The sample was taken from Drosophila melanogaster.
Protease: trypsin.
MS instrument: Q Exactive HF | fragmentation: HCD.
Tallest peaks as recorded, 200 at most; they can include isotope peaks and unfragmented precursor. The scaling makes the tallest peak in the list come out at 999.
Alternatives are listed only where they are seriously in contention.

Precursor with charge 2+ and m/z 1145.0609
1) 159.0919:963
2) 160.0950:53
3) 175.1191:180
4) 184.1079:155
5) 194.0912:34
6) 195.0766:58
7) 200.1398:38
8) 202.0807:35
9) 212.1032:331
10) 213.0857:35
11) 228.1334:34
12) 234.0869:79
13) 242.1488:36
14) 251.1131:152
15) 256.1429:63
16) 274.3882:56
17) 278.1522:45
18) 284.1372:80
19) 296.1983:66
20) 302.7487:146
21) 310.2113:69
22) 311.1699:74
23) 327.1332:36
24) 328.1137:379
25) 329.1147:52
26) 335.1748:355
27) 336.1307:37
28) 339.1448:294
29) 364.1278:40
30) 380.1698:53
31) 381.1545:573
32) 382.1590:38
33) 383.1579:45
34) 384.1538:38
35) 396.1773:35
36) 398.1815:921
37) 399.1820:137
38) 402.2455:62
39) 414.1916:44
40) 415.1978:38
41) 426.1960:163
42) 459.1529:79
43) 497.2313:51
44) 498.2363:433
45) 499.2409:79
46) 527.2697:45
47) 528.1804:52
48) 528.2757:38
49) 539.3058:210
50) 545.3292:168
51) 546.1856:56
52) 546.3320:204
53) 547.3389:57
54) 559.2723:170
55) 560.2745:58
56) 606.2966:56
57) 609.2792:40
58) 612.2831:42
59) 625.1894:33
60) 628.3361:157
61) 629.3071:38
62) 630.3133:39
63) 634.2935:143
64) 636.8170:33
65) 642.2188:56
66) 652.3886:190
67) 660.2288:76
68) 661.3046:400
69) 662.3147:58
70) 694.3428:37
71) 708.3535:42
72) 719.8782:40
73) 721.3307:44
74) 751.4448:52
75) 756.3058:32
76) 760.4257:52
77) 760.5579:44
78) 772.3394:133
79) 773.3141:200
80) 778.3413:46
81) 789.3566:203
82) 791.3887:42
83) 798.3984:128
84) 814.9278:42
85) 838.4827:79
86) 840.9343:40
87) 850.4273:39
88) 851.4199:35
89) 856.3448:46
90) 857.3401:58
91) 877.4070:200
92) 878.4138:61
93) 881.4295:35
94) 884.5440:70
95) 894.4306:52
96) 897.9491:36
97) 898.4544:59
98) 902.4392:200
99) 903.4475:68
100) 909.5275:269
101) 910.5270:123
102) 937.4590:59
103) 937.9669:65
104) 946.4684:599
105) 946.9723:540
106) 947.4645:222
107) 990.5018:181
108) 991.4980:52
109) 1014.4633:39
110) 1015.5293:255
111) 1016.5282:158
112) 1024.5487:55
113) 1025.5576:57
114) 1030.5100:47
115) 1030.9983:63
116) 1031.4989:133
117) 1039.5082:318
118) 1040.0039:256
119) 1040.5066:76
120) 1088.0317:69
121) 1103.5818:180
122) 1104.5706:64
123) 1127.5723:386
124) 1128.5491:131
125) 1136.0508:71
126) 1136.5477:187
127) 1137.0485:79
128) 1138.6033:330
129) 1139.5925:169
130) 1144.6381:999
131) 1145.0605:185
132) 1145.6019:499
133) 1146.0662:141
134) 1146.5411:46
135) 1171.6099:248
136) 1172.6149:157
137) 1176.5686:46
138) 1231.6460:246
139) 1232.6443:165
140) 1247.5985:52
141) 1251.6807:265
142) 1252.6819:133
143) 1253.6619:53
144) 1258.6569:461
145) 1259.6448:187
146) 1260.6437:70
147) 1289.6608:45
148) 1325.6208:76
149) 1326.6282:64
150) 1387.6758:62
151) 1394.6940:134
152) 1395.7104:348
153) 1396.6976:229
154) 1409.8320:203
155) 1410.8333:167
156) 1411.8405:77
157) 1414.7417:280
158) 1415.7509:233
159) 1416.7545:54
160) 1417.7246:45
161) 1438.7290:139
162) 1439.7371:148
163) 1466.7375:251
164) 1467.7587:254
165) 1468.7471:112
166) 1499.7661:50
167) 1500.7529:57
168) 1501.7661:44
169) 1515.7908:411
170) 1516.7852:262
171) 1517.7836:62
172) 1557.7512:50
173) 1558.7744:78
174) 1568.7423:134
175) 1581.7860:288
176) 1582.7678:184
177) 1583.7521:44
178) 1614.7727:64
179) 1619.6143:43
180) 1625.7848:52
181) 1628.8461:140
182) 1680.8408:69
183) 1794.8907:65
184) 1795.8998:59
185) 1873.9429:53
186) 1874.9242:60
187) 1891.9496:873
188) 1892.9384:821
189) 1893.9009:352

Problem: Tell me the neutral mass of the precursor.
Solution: Multiplying (m/z − 1.00728) by 2 gives a neutral mass of 2288.107 Da.

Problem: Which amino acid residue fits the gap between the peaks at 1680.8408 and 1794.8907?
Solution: The two peaks differ by 114.0499; this matches asparagine (N), residue mass 114.0429.

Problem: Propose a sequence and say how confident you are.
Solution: NPWPNVDAHSGVLLQYYGMK
Estimated confidence: 99%

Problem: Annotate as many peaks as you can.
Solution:
- imm W, 159.09
- imm W iso1, 160.10
- a2, 184.11
- b2-H2O, 194.09
- b2-NH3, 195.08
- b2, 212.10
- internal LQ, 242.15
- internal PW-CO, 256.14
- y2, 278.15
- internal PW, 284.14
- internal PNV, 311.17
- internal YY, 327.13
- y3, 335.17
- b3-H2O, 380.17
- b3-NH3, 381.15
- b3-NH3 iso1, 382.16
- internal YYG, 384.15
- b3, 398.18
- b3 iso1, 399.18
- internal PNVD, 426.20
- y4, 498.24
- y4 iso1, 499.24
- b5, 609.28
- internal PNVDAH, 634.29
- y5, 661.30
- b13++, 694.34
- b6, 708.35
- y6-NH3, 772.34
- y6, 789.36
- y14++, 791.39
- b15++, 814.93
- y15++, 840.93
- y16++, 897.95
- y16++ iso1, 898.45
- y7, 902.44
- y7 iso1, 903.45
- y17-H2O++, 937.46
- y17-H2O++ iso1, 937.97
- y17++, 946.47
- y17++ iso1, 946.97
- y8, 1015.53
- y8 iso1, 1016.53
- y18-H2O++, 1030.51
- y18-NH3++, 1031.00
- y18-NH3++ iso1, 1031.50
- y18++, 1039.51
- y18++ iso1, 1040.00
- y18++ iso2, 1040.51
- y19++, 1088.03
- parent-H2O++, 1136.05
- parent-NH3++, 1136.55
- parent-NH3++ iso1, 1137.05
- parent++, 1145.06
- y10, 1171.61
- y10 iso1, 1172.61
- y11, 1258.66
- b13, 1387.68
- y12, 1395.71
- y13, 1466.74
- b14, 1500.75
- b14 iso1, 1501.77
- y14, 1581.79
- b15, 1628.85
- y15, 1680.84
- y16, 1794.89
- y16 iso1, 1795.90
- y17-H2O, 1873.94
- y17, 1891.95
- y17 iso1, 1892.94